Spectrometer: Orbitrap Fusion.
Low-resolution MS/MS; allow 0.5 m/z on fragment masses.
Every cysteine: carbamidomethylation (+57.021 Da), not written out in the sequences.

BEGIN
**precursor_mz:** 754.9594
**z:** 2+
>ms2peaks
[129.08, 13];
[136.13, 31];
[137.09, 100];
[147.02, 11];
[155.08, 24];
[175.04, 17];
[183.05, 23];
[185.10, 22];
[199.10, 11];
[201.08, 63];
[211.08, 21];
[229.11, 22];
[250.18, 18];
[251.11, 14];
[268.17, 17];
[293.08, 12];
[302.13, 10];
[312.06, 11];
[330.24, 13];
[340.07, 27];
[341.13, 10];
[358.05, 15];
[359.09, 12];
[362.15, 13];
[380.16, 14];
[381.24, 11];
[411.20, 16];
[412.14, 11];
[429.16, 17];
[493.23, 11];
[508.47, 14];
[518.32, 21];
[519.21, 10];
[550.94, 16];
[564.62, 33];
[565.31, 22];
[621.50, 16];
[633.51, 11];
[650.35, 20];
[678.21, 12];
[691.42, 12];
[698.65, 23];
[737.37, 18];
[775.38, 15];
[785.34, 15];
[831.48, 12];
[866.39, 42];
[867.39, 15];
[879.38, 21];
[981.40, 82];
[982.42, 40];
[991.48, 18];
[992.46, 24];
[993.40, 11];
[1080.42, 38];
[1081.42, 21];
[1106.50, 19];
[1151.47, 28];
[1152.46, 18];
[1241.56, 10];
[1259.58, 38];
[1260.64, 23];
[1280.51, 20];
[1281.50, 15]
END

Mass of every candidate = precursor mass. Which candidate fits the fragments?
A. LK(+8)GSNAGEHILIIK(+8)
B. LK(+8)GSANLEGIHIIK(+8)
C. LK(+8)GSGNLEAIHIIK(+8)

C, i.e. LK(+8)GSGNLEAIHIIK(+8). Matched ions (b and y): 11 for A, 13 for B and 15 for C.

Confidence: 99%
Identified fragments: 137.09: y_1-18; 1259.58: y_12; 155.08: y_1; 1260.64: y_12 13C; 698.65: y_13^2; 565.31: b_6; 518.32: y_4; 991.48: b_10; 250.18: b_2; 268.17: y_2; 621.50: b_12^2 or y_12-18^2; 678.21: b_7 or b_13^2; 831.48: y_7; 1241.56: b_12